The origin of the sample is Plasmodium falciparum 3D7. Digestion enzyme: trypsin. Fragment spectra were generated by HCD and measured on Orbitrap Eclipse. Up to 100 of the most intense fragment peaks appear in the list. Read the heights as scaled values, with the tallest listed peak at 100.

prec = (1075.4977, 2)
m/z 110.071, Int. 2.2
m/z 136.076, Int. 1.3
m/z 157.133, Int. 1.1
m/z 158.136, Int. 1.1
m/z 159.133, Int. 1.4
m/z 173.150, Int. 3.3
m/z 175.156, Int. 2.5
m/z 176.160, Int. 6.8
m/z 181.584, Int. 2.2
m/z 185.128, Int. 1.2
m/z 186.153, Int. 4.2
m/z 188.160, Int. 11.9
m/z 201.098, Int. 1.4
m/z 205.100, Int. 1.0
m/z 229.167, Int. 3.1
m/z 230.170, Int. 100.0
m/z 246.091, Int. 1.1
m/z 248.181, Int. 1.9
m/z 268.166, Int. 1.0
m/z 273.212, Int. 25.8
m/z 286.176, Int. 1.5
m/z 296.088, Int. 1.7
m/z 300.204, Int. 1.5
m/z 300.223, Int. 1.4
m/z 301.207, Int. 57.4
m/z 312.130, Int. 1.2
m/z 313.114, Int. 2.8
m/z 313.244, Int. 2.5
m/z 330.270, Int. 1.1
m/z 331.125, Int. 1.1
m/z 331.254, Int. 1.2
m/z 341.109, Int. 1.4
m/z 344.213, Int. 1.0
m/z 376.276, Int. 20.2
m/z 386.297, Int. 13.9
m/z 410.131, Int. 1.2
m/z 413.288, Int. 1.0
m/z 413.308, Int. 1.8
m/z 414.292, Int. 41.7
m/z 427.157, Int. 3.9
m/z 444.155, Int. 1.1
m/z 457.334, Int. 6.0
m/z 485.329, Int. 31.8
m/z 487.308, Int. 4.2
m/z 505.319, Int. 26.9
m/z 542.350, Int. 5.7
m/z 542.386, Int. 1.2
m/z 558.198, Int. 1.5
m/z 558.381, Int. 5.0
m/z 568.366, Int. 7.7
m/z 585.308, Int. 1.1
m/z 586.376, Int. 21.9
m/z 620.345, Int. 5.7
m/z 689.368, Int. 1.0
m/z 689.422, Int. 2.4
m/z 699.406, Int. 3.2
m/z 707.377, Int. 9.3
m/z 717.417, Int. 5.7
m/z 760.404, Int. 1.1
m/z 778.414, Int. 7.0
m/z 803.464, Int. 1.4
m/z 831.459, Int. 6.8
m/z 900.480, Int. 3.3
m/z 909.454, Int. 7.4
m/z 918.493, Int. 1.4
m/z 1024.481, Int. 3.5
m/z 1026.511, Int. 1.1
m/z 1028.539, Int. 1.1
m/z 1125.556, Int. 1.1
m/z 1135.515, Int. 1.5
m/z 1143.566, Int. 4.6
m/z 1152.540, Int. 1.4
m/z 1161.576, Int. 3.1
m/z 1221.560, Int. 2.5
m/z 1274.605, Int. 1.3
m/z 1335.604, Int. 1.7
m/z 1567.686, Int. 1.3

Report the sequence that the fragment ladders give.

For precursor m/z 1075.4977 and charge 2+: neutral mass 2148.981 Da.

Here is the y series, read from the C-terminus and starting from water plus a proton (19.018):
y1 376.276: +357.258 = K(+229.16)
y2 505.319: +129.043 = E
y3 620.345: +115.026 = D
y4 707.377: +87.032 = S
y5 778.414: +71.037 = A
y6 909.454: +131.040 = M
y7 1024.481: +115.027 = D
y8 1152.540: +128.059 = Q
Remainder from the last y ion to MH+: 997.45 = a stretch that the mass alone does not identify

The b series is read from the N-terminus and starts from a proton (1.007):
b1 301.207: +300.200 = A with the terminal +229.16
b2 414.292: +113.085 = L/I
b3 485.329: +71.037 = A
b4 586.376: +101.047 = T
b5 717.417: +131.041 = M
b6 831.459: +114.042 = N

From b 831.459, y 1152.540 and the neutral mass: 167.00 = S(+79.97)

Sequence matched: (+229.16)-ALATMNS(+79.97)QDMASDEK(+229.16) (theoretical mass 2148.984 Da). The steps do not tell L from I, so the letters chosen there are not shown by the ladders.

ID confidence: very strong, 99%
Assignments: 230.170: whole tag, 301.207: b1, 414.292: b2, 485.329: b3, 505.319: y2, 273.212: a1, 586.376: b4, 376.276: y1, 386.297: a2, 707.377: y4, 568.366: b4-H2O, 909.454: y6, 778.414: y5, 831.459: b6, 457.334: a3, 620.345: y3, 717.417: b5, 558.381: a4, 1143.566: b9-H3PO4, 487.308: y2-H2O, 1024.481: y7, 900.480: b7-H3PO4, 699.406: b5-H2O, 1221.560: y9-H3PO4, 689.422: a5, 1335.604: y10-H3PO4, 286.176: int. LAT, 1135.515: y8-NH3, 803.464: a6, 1152.540: y8, 1567.686: y12-H3PO4, 1274.605: b10-H3PO4, 185.128: int. LA, 157.133: int. LA-CO, 1026.511: precursor-H3PO4²⁺, 760.404: y5-H2O, 1028.539: b8-H3PO4, 246.091: int. MN, 268.166: int. LAT-H2O, 689.368: y4-H2O